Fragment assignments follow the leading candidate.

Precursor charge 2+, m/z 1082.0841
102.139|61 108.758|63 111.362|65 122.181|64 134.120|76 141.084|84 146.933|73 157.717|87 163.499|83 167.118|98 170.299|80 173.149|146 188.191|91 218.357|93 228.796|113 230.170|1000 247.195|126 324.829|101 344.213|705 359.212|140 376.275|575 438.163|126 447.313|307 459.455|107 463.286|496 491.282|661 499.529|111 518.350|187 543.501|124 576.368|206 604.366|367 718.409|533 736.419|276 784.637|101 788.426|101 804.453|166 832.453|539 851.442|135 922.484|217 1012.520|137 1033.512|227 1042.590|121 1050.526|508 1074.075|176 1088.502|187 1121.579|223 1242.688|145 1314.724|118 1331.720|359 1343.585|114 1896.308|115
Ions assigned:
  230.170 tag ion
  344.213 b1
  376.275 y1
  447.313 y2
  463.286 a2
  491.282 b2
  518.350 y3
  576.368 a3
  604.366 b3
  718.409 b4
  736.419 y4
  804.453 a5
  832.453 b5
  851.442 y5
  922.484 y6
  1033.512 y7-NH3
  1042.590 b7
  1121.579 y8
  1331.720 y10
Assignment: [+229.1629]-NFINNPLAQADW[+31.9898]AAK[+229.1629]
Confidence: 90%
Mods: a TMT 6/10/11-plex tag on the N-terminus, dioxidation on W12 and a TMT 6/10/11-plex tag on K15 | Monoisotopic mass: 2162.1526 Da | Precursor mass error: +0.5 ppm | Backbone bonds with an ion: 12 of 14 | Taxon: Canis lupus | Observed mass: 2162.154 Da | Residues whose order the peaks leave open: P6-L7, A8-Q9

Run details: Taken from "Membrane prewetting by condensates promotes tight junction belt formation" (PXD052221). The material is from Canis lupus familiaris. APEX2 biotin-phenol labelling, SP3 digestion with trypsin, TMT10plex labelling, high-pH fractionation into 6 fractions, nanoLC on Orbitrap Fusion Lumos, data-dependent acquisition. Experimental condition: strain: MDCK-II. The protein sample was treated with trypsin for digestion. The mass spectrometer was Orbitrap Fusion Lumos.